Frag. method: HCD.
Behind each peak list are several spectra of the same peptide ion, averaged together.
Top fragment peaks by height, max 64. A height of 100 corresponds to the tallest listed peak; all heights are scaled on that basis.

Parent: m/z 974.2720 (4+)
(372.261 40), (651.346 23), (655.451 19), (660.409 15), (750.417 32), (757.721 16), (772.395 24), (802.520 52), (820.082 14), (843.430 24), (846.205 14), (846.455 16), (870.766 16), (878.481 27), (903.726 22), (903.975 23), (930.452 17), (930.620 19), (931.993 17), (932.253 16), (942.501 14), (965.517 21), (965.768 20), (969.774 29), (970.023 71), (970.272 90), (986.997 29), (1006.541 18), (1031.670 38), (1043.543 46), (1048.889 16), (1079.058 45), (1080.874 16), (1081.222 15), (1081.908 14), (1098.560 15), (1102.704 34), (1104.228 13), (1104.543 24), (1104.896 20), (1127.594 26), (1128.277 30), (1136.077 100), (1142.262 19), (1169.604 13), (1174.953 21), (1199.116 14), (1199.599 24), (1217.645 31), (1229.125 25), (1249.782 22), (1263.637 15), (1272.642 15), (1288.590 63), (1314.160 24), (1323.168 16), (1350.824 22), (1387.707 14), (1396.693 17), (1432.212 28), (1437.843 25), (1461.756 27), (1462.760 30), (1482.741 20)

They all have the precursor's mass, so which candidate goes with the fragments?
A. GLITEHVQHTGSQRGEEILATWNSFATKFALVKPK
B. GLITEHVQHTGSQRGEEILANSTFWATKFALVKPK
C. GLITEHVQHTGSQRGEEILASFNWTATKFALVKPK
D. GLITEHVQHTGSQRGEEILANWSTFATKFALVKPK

D
Count of matched b and y ions: 24 for A, 24 for B, 22 for C and 30 for D.

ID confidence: 99%
Assignments: 372.26 (y3) | 655.45 (y6) | 802.52 (y7) | 930.62 (y8) | 1031.67 (y9) | 1102.70 (y10) | 1249.78 (y11) | 1350.82 (y12) | 1437.84 (y13) | 1048.89 (y28+++) | 1081.91 (y29+++) | 1127.59 (y30+++) | 651.35 (b6) | 750.42 (b7) | 878.48 (b8) | 930.45 (b17++) | 987.00 (b18++) | 1043.54 (b19++) | 1079.06 (b20++) | 1136.08 (b21++) | 757.72 (b21+++) | 1229.13 (b22++) | 1272.64 (b23++) | 1323.17 (b24++) | 1396.69 (b25++) | 1432.21 (b26++) | 1482.74 (b27++) | 1104.23 (b30+++) | 1174.95 (b32+++) | 1217.65 (b33+++) | 1098.56 (b10-H2O) | 1263.64 (b23-H2O++) | 1314.16 (b24-H2O++) | 1387.71 (b25-H2O++) | 969.77 (parent-H2O++++) | 970.02 (parent-NH3++++) | 970.27 (parent-NH3++++ isotope)